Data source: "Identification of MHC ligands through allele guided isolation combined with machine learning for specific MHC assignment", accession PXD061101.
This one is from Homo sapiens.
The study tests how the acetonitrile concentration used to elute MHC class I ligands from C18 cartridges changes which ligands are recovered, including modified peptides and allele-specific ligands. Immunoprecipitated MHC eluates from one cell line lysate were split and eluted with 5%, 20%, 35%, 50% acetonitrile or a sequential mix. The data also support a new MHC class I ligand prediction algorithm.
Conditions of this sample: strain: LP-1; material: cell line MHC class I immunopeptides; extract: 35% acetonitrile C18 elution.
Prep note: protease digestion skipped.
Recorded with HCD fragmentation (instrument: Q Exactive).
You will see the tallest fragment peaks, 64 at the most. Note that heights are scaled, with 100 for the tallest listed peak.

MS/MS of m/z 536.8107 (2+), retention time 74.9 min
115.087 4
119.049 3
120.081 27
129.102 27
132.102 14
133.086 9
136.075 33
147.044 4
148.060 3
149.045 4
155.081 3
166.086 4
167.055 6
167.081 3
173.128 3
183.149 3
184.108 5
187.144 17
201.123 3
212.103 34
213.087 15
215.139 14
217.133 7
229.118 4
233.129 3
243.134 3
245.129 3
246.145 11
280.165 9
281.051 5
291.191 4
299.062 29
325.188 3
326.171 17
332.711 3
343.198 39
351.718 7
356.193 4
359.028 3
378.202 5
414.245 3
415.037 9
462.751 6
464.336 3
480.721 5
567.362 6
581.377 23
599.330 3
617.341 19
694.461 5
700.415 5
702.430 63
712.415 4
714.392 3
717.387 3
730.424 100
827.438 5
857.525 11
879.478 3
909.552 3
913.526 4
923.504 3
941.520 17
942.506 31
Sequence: YPRLSIPNL
Confidence: confident
Close rivals: none close
Mods: none
Chemical formula: C50H81N13O13
Error: -0.8 ppm
Explained intensity: 48%
Protein's organism: Homo sapiens
Measured neutral mass: 1071.607 Da
Order not shown by the fragments: P2-S5
Labelled peaks: 132.102 y1, 246.145 y2, 343.198 y3, 909.552 y8, 617.341 b5, 730.424 b6, 414.245 b7++, 941.520 b8, 229.118 y2-NH3, 325.188 y3-H2O, 326.171 y3-NH3, 599.330 b5-H2O, 712.415 b6-H2O, 923.504 b8-H2O, 462.751 b8-NH3++, 233.129 a2, 702.430 a6, 913.526 a8, 567.362 PRLSI internal, 136.075 immonium Y